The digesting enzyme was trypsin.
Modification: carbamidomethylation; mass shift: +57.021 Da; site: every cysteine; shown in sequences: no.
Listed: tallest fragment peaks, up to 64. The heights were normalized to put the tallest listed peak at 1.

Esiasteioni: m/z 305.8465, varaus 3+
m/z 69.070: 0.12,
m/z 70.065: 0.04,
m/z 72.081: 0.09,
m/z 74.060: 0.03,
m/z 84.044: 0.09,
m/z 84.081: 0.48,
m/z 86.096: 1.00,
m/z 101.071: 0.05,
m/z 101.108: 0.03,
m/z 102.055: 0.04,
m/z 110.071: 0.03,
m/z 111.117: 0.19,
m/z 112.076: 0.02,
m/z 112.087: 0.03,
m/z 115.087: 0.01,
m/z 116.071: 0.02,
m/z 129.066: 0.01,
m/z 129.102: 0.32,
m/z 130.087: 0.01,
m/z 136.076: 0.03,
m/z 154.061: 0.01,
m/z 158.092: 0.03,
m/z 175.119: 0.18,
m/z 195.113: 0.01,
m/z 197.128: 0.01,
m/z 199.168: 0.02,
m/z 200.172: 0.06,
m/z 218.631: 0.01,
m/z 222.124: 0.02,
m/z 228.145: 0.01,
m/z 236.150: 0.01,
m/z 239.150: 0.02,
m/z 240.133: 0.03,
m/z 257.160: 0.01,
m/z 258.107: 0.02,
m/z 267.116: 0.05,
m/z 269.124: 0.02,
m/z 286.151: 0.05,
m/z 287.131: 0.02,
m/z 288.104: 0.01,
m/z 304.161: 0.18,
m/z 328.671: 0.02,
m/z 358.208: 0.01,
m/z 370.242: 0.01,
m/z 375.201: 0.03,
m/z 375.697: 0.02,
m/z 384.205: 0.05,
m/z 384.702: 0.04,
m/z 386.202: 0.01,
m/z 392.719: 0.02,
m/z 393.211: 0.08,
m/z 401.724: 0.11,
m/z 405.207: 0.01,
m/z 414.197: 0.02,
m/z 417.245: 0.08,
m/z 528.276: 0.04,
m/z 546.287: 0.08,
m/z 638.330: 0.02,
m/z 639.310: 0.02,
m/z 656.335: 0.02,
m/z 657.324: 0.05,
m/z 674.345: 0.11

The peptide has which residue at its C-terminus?
Arginine, R.

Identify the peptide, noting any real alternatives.
IKQELER
How sure: good
Other candidates: LKQELER (speculative)
The sequence fits with Ile and with Leu.

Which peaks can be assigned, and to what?
84.044 Imm-E-H2O | 84.081 Imm-K-NH3 | 86.096 Imm-L/I | 101.071 Imm-Q | 101.108 Imm-K | 102.055 Imm-E | 112.087 Imm-R-NH3 | 158.092 y1-NH3 | 175.119 y1 | 257.160 internal-KQ | 258.107 internal-QE | 286.151 y2-H2O | 287.131 y2-NH3 | 304.161 y2 | 328.671 y5-H2O++ | 370.242 b3 | 386.202 internal-KQE | 392.719 y6-H2O++ | 393.211 y6-NH3++ | 401.724 y6++ | 417.245 y3 | 528.276 y4-H2O | 546.287 y4 | 656.335 y5-H2O | 657.324 y5-NH3 | 674.345 y5